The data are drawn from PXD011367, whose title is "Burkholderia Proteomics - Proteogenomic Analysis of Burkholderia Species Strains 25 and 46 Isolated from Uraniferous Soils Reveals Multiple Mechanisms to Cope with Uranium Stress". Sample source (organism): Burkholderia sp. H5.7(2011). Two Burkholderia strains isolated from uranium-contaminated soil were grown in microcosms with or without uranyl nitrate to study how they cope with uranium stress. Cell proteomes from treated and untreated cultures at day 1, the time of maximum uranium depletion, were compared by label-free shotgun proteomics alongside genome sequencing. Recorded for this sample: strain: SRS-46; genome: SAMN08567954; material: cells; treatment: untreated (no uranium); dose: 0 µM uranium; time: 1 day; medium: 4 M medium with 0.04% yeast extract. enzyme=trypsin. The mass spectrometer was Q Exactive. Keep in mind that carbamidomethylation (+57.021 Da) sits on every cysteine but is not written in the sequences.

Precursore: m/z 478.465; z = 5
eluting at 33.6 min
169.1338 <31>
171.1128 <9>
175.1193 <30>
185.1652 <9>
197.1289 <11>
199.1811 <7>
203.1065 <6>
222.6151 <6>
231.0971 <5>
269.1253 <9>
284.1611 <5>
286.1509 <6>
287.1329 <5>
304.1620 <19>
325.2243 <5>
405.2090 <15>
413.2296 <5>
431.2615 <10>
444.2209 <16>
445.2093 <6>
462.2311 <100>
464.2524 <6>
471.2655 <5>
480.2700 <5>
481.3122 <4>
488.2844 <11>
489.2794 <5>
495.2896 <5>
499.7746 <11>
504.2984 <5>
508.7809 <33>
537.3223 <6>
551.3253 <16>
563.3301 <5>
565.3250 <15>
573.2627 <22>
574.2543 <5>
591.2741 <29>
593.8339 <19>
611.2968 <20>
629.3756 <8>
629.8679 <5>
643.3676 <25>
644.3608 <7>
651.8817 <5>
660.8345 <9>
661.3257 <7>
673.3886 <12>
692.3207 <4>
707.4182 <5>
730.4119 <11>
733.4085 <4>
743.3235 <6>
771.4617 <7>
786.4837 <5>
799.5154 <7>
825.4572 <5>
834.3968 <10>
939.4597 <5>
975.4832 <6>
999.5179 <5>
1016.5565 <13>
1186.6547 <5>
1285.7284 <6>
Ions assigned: internal PV-CO = 169.1338; internal GI = 171.1128; y1+ = 175.1193; internal PV = 197.1289; y3++ = 203.1065; y4-H2O++ = 222.6151; internal ET = 231.0971; internal PVS = 284.1611; y2-H2O+ = 286.1509; y2-NH3+ = 287.1329; y2+ = 304.1620; internal VKP = 325.2243; y3+ = 405.2090; y4-H2O+ = 444.2209; y4-NH3+ = 445.2093; y4+ = 462.2311; b8-H2O++ = 471.2655; b8++ = 480.2700; b9-H2O++ = 499.7746; b14+++ = 504.2984; b9++ = 508.7809; b15+++ = 537.3223; b10++ = 565.3250; y5-H2O+ = 573.2627; y5-NH3+ = 574.2543; y5+ = 591.2741; b11++ = 593.8339; b12++ = 643.3676; y6+ = 692.3207; b13++ = 707.4182; b6+ = 771.4617; y9+ = 975.4832; b9-NH3+ = 999.5179; b9+ = 1016.5565; b11+ = 1186.6547; b12+ = 1285.7284
Proposed sequence: KIRFPETSGIGVKPVSTEGTER
Probability correct: 0.99
Mods: none | Molecular formula: C104H174N30O34 | Calculated monoisotopic mass: 2387.2809 Da | Matched intensity: 70% | Cleavages seen: 15 of 21 | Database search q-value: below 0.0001 | Precursor neutral mass: 2387.289 Da